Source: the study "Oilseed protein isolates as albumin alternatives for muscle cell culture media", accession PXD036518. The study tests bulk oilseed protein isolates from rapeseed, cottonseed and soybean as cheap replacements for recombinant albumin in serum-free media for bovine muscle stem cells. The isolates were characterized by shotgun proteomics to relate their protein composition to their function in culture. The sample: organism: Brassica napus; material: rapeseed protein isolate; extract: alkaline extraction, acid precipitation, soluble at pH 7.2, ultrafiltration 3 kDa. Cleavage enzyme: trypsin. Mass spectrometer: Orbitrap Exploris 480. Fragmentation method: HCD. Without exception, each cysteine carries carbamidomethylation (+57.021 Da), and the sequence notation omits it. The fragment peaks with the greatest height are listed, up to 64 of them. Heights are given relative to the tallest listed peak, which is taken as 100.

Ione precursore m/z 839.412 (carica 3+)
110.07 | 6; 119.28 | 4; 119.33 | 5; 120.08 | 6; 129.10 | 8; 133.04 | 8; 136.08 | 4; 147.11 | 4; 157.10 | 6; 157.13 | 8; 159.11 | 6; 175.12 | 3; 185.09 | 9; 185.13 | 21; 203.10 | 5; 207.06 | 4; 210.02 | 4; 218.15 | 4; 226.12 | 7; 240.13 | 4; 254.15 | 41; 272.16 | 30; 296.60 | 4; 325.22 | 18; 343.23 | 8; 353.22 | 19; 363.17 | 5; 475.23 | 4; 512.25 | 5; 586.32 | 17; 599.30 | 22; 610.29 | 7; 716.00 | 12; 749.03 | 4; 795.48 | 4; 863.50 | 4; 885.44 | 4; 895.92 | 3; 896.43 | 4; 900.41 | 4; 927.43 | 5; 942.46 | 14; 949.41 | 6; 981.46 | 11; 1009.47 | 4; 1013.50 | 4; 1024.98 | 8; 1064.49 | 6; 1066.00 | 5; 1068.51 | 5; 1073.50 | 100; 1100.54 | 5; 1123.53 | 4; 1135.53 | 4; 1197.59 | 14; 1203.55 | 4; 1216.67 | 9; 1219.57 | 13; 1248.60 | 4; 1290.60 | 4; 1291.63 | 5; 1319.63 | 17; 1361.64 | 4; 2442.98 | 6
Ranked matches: unknown
Observed mass: 2515.214 Da